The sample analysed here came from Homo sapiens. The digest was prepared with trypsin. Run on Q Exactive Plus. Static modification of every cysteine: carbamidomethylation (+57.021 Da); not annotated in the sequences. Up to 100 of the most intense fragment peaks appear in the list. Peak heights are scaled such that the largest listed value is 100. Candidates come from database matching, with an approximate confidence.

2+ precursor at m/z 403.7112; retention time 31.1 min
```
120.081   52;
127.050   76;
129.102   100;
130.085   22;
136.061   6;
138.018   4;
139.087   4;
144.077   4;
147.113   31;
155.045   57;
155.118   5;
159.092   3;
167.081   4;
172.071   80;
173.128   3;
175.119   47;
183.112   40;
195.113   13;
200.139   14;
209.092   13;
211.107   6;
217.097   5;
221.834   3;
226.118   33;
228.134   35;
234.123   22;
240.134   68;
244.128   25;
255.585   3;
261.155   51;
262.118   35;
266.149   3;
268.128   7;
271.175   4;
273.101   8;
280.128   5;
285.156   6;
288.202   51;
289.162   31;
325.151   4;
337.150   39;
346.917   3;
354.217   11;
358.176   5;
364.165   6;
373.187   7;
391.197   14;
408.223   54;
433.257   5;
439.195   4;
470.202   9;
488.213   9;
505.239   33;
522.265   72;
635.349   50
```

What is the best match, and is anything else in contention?
GNLNFNK
Chance of being right: 0.99

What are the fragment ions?
147.113 y1, 261.155 y2, 408.223 y3, 522.265 y4, 635.349 y5, 172.071 b2, 285.156 b3, 129.102 y1-H2O, 130.085 y1-NH3, 244.128 y2-NH3, 391.197 y3-NH3, 505.239 y4-NH3, 155.045 b2-NH3, 268.128 b3-NH3, 144.077 a2, 200.139 NL-CO internal, 228.134 NL internal, 234.123 NF-CO internal, 262.118 NF internal, 120.081 F immonium

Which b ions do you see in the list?
b2 and b3.

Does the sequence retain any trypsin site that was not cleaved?
No site was missed.

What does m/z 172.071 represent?
m/z 172.071 = b2; the first 2 residues (GN), charge 1+.